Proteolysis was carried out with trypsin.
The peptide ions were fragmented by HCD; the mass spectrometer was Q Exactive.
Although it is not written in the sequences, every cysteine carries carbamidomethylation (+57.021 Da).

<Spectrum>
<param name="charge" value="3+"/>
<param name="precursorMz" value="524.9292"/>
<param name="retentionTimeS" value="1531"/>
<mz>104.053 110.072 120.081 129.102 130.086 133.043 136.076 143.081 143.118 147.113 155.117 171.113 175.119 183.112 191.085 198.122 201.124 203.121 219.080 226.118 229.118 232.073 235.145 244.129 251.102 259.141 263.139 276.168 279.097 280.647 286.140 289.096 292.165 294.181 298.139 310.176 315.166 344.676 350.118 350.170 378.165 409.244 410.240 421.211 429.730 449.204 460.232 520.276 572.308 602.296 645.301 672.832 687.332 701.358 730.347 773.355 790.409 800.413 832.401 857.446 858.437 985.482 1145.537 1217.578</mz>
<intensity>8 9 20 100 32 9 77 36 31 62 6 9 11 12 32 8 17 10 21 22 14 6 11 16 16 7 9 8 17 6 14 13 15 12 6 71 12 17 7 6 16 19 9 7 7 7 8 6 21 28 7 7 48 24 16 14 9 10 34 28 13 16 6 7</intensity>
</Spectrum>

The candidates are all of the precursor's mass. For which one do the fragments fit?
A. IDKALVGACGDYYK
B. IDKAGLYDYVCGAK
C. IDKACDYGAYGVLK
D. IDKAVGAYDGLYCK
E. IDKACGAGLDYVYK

(E)
Matched ions (b and y): 6 for A, 5 for B, 6 for C, 5 for D and 13 for E.

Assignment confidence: high, 99%
Interpreted peaks: y1-H2O = 129.102; y1-NH3 = 130.086; immonium C(cam) = 133.043; immonium Y = 136.076; int(GL-CO) = 143.118; y1 = 147.113; int(GL) = 171.113; a2 = 201.124; b2 = 229.118; int(AC) = 232.073; int(YV-CO) = 235.145; int(DK) = 244.129; int(DY-CO) = 251.102; int(YV) = 263.139; int(DY) = 279.097; int(GLD) = 286.140; int(ACG) = 289.096; y2-H2O = 292.165; y2 = 310.176; int(DKA) = 315.166; int(DYV) = 378.165; y3 = 409.244; b4-H2O = 410.240; int(GLDY) = 449.204; y4 = 572.308; b6 = 645.301; y12++ = 672.832; y5 = 687.332; y13++ = 730.347; b8 = 773.355; y6 = 800.413; y7 = 857.446; y10 = 1145.537
Further peaks fit a co-eluting peptide: SMMVYYTR, 2+, precursor 525.74. Ions: y1 = 175.119; b2 = 219.080; y2 = 276.168; b3 = 350.118; y4 = 602.296; y5 = 701.358; y6 = 832.401